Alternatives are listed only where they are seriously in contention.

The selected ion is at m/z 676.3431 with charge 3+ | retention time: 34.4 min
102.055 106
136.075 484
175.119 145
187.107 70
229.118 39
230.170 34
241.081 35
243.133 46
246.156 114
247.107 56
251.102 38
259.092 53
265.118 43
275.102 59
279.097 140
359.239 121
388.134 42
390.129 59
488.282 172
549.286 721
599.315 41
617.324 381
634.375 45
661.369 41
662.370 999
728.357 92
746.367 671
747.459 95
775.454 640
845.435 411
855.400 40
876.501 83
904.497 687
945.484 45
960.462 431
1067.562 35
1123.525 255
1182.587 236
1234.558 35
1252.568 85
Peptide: (tmt)-FGDLLEYDVEEEIAR (confidence 99%)
Mods: a TMT 6/10/11-plex tag on the N-terminus
Chemical formula: C88[13C]4H140N19[15N]O31
Calculated monoisotopic mass: 2026.0098 Da
Precursor error: -1.1 ppm
Matched intensity: 95%
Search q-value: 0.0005
From protein: Adenylosuccinate synthetase (CTHT_0026290, G0S6I0)
Position in protein: 172-186
Observed mass: 2026.007 Da
Ion assignments: 175.119 (y1 +R) | 246.156 (y2 +A) | 359.239 (y3 +I) | 488.282 (y4 +E) | 617.324 (y5 +E) | 746.367 (y6 +E) | 845.435 (y7 +V) | 960.462 (y8 +D) | 1123.525 (y9 +Y) | 1252.568 (y10 +E) | 549.286 (b3 +(tmt)-FGD) | 662.370 (b4 +L) | 775.454 (b5 +L) | 904.497 (b6 +E) | 1067.562 (b7 +Y) | 1182.587 (b8 +D) | 599.315 (y5-H2O) | 728.357 (y6-H2O) | 1234.558 (y10-H2O) | 634.375 (a4) | 747.459 (a5) | 876.501 (a6) | 229.118 (internal DL) | 241.081 (internal EE-H2O) | 243.133 (internal LE) | 251.102 (internal YD-CO) | 259.092 (internal EE) | 279.097 (internal YD) | 388.134 (internal EEE) | 102.055 (E immonium) | 136.075 (Y immonium) | 230.170 (whole tag)

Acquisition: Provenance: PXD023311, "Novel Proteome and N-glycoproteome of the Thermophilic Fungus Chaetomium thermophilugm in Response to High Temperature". Sample origin: Thermochaetoides thermophila. Experimental condition: strain: CGMCC 3.17990; material: mycelium; medium: CCM medium; time: 3 days growth; temperature: 30, 50 and 55 °C mixed in one TMT set; fraction: 2. The protease here was trypsin. Fragment spectra were generated by HCD and measured on Q Exactive Plus.